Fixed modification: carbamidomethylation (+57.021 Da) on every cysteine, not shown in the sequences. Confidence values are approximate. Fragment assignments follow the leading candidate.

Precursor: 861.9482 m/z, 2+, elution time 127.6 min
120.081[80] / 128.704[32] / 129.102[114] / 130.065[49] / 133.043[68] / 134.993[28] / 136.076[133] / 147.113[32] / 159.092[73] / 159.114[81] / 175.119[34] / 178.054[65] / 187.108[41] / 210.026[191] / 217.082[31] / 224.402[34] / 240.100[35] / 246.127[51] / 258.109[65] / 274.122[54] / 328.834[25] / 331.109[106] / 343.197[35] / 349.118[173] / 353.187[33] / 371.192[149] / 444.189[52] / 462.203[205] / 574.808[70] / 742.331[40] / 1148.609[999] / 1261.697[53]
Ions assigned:
m/z 175.119: y1
m/z 1148.609: y11
m/z 574.808: y11^2
m/z 1261.697: y12
m/z 349.118: b3
m/z 462.203: b4
m/z 331.109: b3-18
m/z 444.189: b4-18
m/z 159.114: internal VS-28
m/z 187.108: internal VS
m/z 246.127: internal CL-28
m/z 274.122: internal CL
m/z 120.081: immonium F
m/z 133.043: immonium C(cam)
Leading candidate: STCLIPGINTASFVSR
Est. probability: 90%
Modifications: only the fixed ones; Calculated monoisotopic mass: 1721.8771 Da; Mass error: +2.8 ppm; Stretches of unproven order: S1-C3, P6-S15

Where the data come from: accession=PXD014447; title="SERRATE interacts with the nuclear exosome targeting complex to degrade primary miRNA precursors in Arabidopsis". Organism of origin: Arabidopsis thaliana. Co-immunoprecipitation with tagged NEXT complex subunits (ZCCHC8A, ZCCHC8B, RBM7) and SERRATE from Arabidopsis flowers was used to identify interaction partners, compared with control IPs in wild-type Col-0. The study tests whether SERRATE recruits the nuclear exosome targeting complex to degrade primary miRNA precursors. Enzyme: trypsin. The peptides were measured on Q Exactive.